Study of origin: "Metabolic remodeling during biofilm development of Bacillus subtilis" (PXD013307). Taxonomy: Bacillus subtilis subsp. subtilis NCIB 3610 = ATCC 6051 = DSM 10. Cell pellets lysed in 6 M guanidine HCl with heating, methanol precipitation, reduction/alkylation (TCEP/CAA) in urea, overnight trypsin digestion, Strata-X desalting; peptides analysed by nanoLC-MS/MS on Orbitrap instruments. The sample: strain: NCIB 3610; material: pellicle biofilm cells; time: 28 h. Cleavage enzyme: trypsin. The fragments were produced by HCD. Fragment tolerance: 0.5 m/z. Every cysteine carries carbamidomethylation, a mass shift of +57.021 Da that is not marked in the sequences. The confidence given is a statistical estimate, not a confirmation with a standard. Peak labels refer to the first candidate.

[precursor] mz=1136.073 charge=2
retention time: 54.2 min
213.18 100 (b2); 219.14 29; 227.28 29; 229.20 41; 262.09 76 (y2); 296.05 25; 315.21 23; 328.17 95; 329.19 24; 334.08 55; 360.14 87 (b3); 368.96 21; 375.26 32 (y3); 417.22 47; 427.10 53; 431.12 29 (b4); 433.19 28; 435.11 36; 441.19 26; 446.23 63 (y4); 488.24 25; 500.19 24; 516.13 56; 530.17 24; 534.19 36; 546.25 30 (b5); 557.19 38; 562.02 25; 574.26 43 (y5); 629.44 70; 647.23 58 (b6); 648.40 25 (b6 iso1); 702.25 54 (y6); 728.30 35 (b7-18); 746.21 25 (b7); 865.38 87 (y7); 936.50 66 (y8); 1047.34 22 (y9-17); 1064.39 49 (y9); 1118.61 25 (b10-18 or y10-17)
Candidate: IVFADTVFENAQAYQQAIDK [very strong]
Modified residues: none; Formula: C103H155N25O33; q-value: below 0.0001; Source protein: Uncharacterized methyltransferase YrrT (yrrT, O32029); Precursor neutral mass: 2270.131 Da